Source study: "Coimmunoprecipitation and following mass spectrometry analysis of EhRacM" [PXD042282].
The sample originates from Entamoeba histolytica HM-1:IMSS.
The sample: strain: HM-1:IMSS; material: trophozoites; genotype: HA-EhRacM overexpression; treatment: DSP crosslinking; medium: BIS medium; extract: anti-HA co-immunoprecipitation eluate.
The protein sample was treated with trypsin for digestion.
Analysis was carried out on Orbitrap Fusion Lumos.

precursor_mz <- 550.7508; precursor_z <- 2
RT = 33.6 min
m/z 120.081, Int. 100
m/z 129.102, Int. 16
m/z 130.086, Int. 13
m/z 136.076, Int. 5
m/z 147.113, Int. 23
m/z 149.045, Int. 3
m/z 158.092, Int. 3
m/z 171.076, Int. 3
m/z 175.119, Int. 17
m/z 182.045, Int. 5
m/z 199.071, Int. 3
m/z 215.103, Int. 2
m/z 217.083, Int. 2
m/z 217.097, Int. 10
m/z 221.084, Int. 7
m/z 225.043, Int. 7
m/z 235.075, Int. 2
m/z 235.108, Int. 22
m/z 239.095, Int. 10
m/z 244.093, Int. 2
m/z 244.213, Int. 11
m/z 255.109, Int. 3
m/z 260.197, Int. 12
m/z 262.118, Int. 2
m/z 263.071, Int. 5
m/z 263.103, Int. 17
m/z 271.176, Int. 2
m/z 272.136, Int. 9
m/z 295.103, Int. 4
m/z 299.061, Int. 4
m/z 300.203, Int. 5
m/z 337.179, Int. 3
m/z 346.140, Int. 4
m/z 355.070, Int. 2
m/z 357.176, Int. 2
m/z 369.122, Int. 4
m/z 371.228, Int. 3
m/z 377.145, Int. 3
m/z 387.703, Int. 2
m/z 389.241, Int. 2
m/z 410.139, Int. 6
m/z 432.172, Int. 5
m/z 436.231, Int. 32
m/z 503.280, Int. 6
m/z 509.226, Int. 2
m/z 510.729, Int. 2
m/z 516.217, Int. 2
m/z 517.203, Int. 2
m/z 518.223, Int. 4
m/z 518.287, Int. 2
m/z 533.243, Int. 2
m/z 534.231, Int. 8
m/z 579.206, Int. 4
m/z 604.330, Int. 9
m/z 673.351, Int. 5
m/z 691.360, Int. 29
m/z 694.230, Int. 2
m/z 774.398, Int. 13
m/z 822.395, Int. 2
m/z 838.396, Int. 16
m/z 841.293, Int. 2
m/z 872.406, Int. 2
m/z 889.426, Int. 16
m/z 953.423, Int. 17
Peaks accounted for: 147.113 -> y1 +K; 260.197 -> y2 +I; 389.241 -> y3 +E; 503.280 -> y4 +N; 604.330 -> y5 +T; 691.360 -> y6 +S; 838.396 -> y7 +M[Oxidation]; 953.423 -> y8 +D; 263.103 -> b2 +FD; 410.139 -> b3 +M[Oxidation]; 129.102 -> y1-H2O; 130.086 -> y1-NH3; 371.228 -> y3-H2O; 673.351 -> y6-H2O; 337.179 -> y6-H2O^2; 774.398 -> y7-CH4SO; 889.426 -> y8-CH4SO; 346.140 -> b3-CH4SO; 235.108 -> a2; 235.075 -> int M[Oxidation]S; 244.093 -> int NE; 263.071 -> int DM[Oxidation]; 357.176 -> int NEI; 432.172 -> int STNE; 120.081 -> imm. F
Best candidate: FDM[Oxidation]STNEIK
Chance of being right: 0.99
Explained intensity: 64%; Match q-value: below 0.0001; From protein: Beta'-coat protein (EHI_118050, C4LYY9); Position in protein: 345-353; Taxon: Entamoeba histolytica; Measured neutral mass: 1099.487 Da